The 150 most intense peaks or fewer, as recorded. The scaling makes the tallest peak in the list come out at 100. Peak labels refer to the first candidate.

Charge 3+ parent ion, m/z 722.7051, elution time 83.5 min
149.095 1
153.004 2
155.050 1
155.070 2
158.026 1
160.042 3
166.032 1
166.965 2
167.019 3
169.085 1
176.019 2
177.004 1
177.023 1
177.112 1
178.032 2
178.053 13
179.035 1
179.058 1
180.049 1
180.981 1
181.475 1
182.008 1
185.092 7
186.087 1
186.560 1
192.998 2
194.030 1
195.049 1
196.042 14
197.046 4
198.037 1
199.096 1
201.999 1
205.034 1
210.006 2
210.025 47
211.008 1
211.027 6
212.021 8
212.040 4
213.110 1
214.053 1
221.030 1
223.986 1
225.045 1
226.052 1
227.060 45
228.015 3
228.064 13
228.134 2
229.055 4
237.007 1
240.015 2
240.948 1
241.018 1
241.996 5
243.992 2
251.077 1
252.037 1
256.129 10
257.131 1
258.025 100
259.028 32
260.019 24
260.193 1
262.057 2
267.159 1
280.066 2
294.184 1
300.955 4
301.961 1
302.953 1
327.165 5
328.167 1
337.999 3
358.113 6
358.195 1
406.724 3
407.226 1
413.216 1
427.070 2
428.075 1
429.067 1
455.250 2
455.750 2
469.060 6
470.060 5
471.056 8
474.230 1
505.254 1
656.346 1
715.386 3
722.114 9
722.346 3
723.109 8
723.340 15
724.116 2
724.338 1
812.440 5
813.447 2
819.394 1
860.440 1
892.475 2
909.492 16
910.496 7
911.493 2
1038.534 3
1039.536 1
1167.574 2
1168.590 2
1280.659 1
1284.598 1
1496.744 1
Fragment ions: y8 (909.492) | b3 (256.129) | y8 isotope (910.496) | b2 (185.092) | y7 (812.440) | b4 (327.165) | y9 (1038.534) | y7++ (406.724) | y6 (715.386) | y8++ (455.250) | y10 (1167.574) | y8++ isotope (455.750) | a3 (228.134) | y8 2nd isotope (911.493) | y7 isotope (813.447) | y9 isotope (1039.536) | b4 isotope (328.167) | y6++ (358.195) | y11 (1280.659) | y4 (505.254) | y7++ isotope (407.226) | b3 isotope (257.131) | b5 (474.230)
Match: [+42.0106]-AAAAFGQLNLEEPPPIWGSR (high)
Molecular formula: C99H148N26O29; Mass error: +1.3 ppm; Explained intensity: 15%; Backbone bonds with an ion: 11 of 19; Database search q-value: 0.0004; Protein: Cyclin-dependent kinase C-2 (CDKC-2, Q8W4P1); Protein's organism: Arabidopsis thaliana

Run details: The material is from Arabidopsis thaliana. Sample details: strain: Col-0; material: seedlings; time: 2 weeks old. Digestion was done with trypsin. The instrument was Q Exactive, and the fragmentation method was HCD.